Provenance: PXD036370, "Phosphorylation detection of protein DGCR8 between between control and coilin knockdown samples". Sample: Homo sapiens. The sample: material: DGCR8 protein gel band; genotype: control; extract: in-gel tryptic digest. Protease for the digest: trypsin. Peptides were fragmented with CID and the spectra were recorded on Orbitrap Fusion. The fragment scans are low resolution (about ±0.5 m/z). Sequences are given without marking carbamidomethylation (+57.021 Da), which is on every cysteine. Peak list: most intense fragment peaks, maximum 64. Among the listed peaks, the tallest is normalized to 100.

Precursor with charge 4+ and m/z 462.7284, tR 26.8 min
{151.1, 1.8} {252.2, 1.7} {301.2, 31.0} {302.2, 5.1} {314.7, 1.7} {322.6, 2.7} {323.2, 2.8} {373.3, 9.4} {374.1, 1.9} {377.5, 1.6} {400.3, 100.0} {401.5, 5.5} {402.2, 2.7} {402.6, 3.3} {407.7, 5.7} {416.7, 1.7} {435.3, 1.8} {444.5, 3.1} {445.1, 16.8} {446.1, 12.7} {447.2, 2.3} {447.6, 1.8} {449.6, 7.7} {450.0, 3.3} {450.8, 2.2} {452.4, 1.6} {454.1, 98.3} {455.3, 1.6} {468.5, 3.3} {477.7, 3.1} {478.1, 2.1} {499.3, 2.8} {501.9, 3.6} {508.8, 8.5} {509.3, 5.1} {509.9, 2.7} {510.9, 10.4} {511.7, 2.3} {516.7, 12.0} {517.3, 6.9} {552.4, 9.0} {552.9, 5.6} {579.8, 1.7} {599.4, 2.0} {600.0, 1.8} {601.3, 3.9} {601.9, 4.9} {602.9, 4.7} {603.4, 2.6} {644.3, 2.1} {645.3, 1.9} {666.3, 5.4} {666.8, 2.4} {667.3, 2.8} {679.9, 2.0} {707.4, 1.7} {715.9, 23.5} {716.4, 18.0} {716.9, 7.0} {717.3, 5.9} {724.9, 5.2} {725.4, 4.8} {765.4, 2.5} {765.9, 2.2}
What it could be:
- NHGM[Dioxidation]GDTSIKFEVVPGK (85%)
Formula: C79H126N22O27S | Monoisotopic mass: 1846.8883 Da | Precursor mass error: -2.1 ppm | Matched intensity: 60% | Bond coverage: 6 of 16 | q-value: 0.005 | Neutral mass: 1846.884 Da | Residues whose order the peaks leave open: N1-D6, I9-E12, P15-K17
What each peak is:
301.2	y3
373.3	b7++
400.3	y4
401.5	y4 13C
454.1	b4-H2O
455.3	b4-H2O 13C
499.3	y5
508.8	y9++
516.7	b14+++
552.4	y10++
644.3	b6
715.9	b13-H2O++
724.9	b13++